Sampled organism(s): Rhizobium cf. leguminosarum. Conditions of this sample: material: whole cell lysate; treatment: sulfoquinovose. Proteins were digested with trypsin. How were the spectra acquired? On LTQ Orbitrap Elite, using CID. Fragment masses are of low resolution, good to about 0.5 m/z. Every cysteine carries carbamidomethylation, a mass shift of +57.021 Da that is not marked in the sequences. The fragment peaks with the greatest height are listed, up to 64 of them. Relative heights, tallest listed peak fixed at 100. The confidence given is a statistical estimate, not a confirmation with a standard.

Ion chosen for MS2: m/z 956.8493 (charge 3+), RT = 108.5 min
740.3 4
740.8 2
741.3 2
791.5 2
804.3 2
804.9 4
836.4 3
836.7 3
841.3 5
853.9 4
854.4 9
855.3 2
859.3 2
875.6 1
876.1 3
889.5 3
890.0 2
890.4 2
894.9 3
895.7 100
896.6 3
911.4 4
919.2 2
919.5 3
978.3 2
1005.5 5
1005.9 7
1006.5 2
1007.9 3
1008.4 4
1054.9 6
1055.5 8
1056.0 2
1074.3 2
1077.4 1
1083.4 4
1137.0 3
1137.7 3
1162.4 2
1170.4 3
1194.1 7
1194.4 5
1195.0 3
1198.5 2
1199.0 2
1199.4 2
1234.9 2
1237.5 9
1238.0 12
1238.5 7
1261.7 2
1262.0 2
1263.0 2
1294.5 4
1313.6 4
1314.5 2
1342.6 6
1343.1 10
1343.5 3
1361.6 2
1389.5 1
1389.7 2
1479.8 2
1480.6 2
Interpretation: LAPISDYVTSDVKPWLNDPAIIEAIK, probability 99%
Modified residues: none; Elemental formula: C133H210N30O40; Precursor error: -2.1 ppm; Backbone bonds with an ion: 5 of 25; Protein: Uncharacterized protein (A4U53_18830, A0A179BVC9); Location: 29-54; Precursor neutral mass: 2867.526 Da
Annotated peaks: y8 or y15++ (854.4), y24+++ (895.7), y18++ (1005.5), y21++ (1194.1), y22++ (1238.0), b12 (1261.7), y24++ (1343.1)